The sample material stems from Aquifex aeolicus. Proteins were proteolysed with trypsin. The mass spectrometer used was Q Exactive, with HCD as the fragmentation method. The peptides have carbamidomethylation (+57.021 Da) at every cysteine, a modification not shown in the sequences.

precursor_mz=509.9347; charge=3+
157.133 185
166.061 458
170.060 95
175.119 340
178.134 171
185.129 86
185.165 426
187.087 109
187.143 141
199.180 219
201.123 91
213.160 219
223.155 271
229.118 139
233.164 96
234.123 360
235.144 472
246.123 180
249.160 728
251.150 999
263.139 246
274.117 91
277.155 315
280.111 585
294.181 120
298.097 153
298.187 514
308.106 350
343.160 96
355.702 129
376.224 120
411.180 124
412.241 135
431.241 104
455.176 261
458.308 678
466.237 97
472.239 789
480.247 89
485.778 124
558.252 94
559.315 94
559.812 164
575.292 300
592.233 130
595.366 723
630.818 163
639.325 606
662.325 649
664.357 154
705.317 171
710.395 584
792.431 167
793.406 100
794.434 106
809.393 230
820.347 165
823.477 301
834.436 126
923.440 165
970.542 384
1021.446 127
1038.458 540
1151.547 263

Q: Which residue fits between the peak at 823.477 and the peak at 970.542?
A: That is a gap of 147.065, so it matches phenylalanine (F) (residue mass 147.068).

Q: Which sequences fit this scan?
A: LHCFFIDHGLLR
Confidence in the match: firm, 99%

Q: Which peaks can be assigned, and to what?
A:
* 175.12 = y(1)
* 458.31 = y(4)
* 595.37 = y(5)
* 298.19 = y(5)^2
* 710.40 = y(6)
* 355.70 = y(6)^2
* 823.48 = y(7)
* 412.24 = y(7)^2
* 970.54 = y(8)
* 485.78 = y(8)^2
* 559.32 = y(9)^2
* 639.33 = y(10)^2
* 472.24 = y(11)^3
* 251.15 = b(2)
* 411.18 = b(3)
* 558.25 = b(4)
* 705.32 = b(5)
* 630.82 = y(10)-NH3^2
* 223.16 = a(2)
* 455.18 = internal CFF
* 592.23 = internal HCFF
Apparently also in the isolation window: IYVLDNFSSGHFK, charge 3, m/z 509.59; its peaks: b(2) 277.16, y(2) 294.18, b(3) 376.22, y(3) 431.24, y(5) 575.29, y(6) 662.33, y(7) 809.39, y(8) 923.44, y(9) 1038.46, y(10) 1151.55